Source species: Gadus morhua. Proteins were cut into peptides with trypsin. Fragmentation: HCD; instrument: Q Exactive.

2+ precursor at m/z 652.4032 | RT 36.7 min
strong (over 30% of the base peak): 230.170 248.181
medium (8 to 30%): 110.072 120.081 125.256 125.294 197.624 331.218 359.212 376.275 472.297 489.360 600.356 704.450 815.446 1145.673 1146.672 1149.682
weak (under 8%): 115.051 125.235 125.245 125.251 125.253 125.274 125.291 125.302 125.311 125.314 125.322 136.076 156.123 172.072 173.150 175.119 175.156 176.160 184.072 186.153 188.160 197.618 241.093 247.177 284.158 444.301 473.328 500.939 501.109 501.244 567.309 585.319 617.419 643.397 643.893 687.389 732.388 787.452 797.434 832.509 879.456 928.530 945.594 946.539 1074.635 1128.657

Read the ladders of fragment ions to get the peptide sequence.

Converting the precursor at m/z 652.4032 (2+) to neutral mass gives 1302.792 Da.

The y series goes from the C-terminus, and its starting value is water plus a proton (19.018):
y1 376.275: +357.257 = K(+229.16)
y2 489.360: +113.085 = L/I
y3 617.419: +128.059 = Q
y4 704.450: +87.031 = S
y5 832.509: +128.059 = Q
y6 945.594: +113.085 = L/I
What remains between the final y ion and the whole peptide (MH+)? 358.21 = E with the terminal +229.16

Beginning at a proton (1.007), read the b ions from the N-terminus:
b1 359.212: +358.205 = E with the terminal +229.16
b2 472.297: +113.085 = L/I
b3 600.356: +128.059 = Q
b4 687.389: +87.033 = S
b5 815.446: +128.057 = Q
b6 928.530: +113.084 = L/I
From the last b ion to the whole peptide (MH+ - H2O): 357.26 = K(+229.16)

It matches (+229.16)-ELQSQIK(+229.16), which is 1302.791 Da by calculation. Caveat: nothing in these steps tells L from I.

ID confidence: near certain, 99%
Peak labels: cleaved tag (230.170); a1 (331.218); b1 (359.212); y1 (376.275); a2 (444.301); b2 (472.297); y2 (489.360); b3 (600.356); y3 (617.419); precursor-H2O++ (643.397); precursor-NH3++ (643.893); b4 (687.389); y4 (704.450); a5 (787.452); b5-H2O (797.434); b5 (815.446); y5 (832.509); b6 (928.530); y6 (945.594)